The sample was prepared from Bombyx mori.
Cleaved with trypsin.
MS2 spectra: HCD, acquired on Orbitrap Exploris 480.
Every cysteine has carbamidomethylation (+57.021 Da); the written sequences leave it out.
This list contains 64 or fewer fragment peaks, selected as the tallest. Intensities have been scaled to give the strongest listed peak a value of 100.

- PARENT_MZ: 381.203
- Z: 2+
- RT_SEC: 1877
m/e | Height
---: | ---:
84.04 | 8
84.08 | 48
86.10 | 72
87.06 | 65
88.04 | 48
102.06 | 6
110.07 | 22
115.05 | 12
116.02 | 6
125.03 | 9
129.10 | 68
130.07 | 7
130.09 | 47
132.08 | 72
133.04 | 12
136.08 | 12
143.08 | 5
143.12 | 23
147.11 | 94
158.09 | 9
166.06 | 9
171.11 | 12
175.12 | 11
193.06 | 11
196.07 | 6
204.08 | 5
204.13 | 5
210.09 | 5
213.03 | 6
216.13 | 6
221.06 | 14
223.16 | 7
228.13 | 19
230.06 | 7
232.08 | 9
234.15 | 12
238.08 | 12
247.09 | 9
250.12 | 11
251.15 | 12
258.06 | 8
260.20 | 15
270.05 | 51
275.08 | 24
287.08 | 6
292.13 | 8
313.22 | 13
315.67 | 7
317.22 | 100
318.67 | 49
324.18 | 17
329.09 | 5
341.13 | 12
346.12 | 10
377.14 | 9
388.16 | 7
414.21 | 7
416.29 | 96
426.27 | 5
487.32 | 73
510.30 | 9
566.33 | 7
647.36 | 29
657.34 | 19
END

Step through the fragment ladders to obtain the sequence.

Precursor (2+) at m/z 381.203: neutral mass 760.391 Da.

Series: y; read from: C-terminus; start: water plus a proton (19.018):
y1 147.11: +128.09 = K
y2 260.20: +113.09 = L/I
y3 317.22: +57.02 = G
y4 416.29: +99.07 = V
y5 487.32: +71.03 = A
y6 647.36: +160.04 = C(+57.02)
From: last y ion; to: whole peptide (MH+); difference: 114.04 = N

b ladder (N-terminus first), start = proton (1.007):
b2 275.08: +274.07 = a mass that would fit C(+57.02) + N
b3 346.12: +71.04 = A

The peptide in the match is NCAVGIK, at 760.390 Da by calculation. The mass differences alone cannot distinguish L from I.

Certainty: 0.99
What each peak is:
84.08	immonium K-17
86.10	immonium L/I
87.06	a1
129.10	y1-18
130.09	y1-17
133.04	immonium C(cam)
143.12	internal AV-28
147.11	y1
171.11	internal AV
204.08	internal CA-28
228.13	internal AVG
232.08	internal CA
247.09	a2
258.06	b2-17
260.20	y2
275.08	b2
315.67	y6-17^2
317.22	y3
324.18	y6^2
329.09	b3-17
346.12	b3
388.16	internal CAVG
416.29	y4
487.32	y5
647.36	y6